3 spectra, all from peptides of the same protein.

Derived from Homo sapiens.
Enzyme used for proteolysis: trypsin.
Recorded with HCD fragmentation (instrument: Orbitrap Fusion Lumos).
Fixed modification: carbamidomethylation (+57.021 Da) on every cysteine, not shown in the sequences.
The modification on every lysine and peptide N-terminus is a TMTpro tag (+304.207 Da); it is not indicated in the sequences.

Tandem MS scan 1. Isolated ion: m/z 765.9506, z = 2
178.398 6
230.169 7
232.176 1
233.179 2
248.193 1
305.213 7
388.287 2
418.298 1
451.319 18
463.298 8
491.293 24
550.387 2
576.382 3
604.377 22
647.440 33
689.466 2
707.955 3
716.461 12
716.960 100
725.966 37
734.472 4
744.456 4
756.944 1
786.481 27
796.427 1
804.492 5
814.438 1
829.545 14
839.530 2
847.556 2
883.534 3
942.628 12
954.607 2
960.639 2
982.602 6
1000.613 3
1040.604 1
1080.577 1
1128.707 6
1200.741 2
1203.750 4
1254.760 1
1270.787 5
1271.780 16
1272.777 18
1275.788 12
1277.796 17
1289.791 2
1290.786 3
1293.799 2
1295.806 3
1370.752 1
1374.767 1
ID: WLIS(+79.97)PVK (0.99)
Assignments:
intact tag: 305.21
y1: 451.32
a1: 463.30
b1: 491.29
y2: 550.39
a2: 576.38
b2: 604.38
y3: 647.44
a3: 689.47
y4-98: 716.46
p-98^2+: 716.96
p-18^2+: 756.94
b4-98: 786.48
y4-18: 796.43
y4: 814.44
y5-98: 829.55
b5-98: 883.53
y6-98: 942.63
b6-98: 982.60
y6: 1040.60
b6: 1080.58

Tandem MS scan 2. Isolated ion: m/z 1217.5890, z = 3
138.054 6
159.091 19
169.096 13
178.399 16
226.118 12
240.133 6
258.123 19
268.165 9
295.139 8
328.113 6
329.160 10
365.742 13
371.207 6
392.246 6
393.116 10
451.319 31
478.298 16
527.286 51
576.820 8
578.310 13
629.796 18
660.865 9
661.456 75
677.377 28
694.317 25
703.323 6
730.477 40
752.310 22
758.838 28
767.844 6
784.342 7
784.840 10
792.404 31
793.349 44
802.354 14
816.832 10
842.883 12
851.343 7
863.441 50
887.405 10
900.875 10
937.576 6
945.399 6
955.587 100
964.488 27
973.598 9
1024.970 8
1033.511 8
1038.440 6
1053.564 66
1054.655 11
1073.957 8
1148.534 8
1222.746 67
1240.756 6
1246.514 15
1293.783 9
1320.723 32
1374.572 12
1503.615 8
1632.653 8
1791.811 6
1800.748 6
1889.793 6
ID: SGEVDATS(+79.97)DQEESVAWALAPAVPQS(+79.97)PLK (0.98)
Assignments:
imm. W: 159.09
int AP: 169.10
int PQ: 226.12
int APA: 240.13
int AW: 258.12
int PAV: 268.17
int AWA: 329.16
y4-98^2+: 365.74
int WAL: 371.21
b1: 392.25
int PQS(+79.97): 393.12
y1: 451.32
y6-98^2+: 478.30
y6^2+: 527.29
y7^2+: 576.82
b3: 578.31
y9^2+: 660.87
y3: 661.46
b4: 677.38
y4-98: 730.48
b5: 792.40
b6: 863.44
y6-98: 955.59
b7: 964.49
b8-98: 1033.51
y6: 1053.56
y7-98: 1054.66
b9-98: 1148.53
y9-98: 1222.75
b9: 1246.51
y10-98: 1293.78
y9: 1320.72
b10: 1374.57
b11: 1503.62
b12: 1632.65
b15-98: 1791.81
b14-18: 1800.75
b15: 1889.79

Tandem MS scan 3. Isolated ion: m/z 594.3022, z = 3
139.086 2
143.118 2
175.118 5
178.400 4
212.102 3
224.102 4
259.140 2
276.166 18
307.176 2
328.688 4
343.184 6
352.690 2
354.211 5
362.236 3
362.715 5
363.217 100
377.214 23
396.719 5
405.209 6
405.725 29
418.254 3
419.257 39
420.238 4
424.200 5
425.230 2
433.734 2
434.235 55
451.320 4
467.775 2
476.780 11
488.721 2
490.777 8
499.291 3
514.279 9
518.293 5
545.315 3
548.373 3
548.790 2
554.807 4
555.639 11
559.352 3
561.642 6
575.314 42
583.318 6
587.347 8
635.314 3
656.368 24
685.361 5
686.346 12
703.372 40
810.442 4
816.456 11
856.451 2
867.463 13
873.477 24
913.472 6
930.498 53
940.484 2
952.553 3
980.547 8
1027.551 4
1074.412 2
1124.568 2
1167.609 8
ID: GGPAS(+79.97)PGGLQGLETR (0.99)
Assignments:
y1: 175.12
int PGG: 212.10
y2-17: 259.14
y2: 276.17
y6-18^2+: 343.18
b1: 362.24
y3: 405.21
b2: 419.26
y10^2+: 514.28
y4: 518.29
y11-98^2+: 548.79
a4: 559.35
p-98^3+: 561.64
y5: 575.31
b4: 587.35
b5-98: 656.37
y6-18: 685.36
y6-17: 686.35
y6: 703.37
b7-98: 810.44
y7: 816.46
y8-17: 856.45
b8-98: 867.46
y8: 873.48
y9-17: 913.47
y9: 930.50
b9-98: 980.55
y10: 1027.55
y12-98: 1167.61

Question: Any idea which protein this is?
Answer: Holliday junction recognition protein (HJURP, Q8NCD3).

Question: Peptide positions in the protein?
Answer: SGEVDATSDQEESVAWALAPAVPQSPLK (116-143), WLISPVK (409-415), GGPASPGGLQGLETR (469-483).

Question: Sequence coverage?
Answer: Coverage: 50 of 748 residues, 7%.